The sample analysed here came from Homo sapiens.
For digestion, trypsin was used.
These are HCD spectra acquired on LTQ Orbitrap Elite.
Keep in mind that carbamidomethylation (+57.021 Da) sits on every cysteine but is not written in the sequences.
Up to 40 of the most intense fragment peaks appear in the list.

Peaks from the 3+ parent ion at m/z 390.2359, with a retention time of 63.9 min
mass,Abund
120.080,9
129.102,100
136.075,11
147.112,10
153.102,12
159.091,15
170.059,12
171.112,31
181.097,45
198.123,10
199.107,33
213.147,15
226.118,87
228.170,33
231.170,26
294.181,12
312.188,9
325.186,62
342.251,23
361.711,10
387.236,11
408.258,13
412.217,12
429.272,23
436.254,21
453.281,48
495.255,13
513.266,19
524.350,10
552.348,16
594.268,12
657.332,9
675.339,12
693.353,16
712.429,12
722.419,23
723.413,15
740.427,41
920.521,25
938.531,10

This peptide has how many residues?
The peptide is 11 residues long.

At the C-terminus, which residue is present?
Valine, V.

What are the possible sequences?
#1 KVPQVSTPTLV	firm, 99%

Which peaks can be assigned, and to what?
y2 +LV = 231.17, y4 +PT = 429.27, b2 +KV = 228.17, b4 +PQ = 453.28, b5 +V = 552.35, b7 +ST = 740.43, b9 +PT = 938.53, b4-NH3 = 436.25, b7-H2O = 722.42, b7-NH3 = 723.41, b7-H2O(2+) = 361.71, b9-H2O = 920.52, a7 = 712.43, internal-VPQ = 325.19, internal-PQVS = 412.22, internal-PQVST = 513.27

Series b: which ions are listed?
b2, b4, b5, b7 and b9.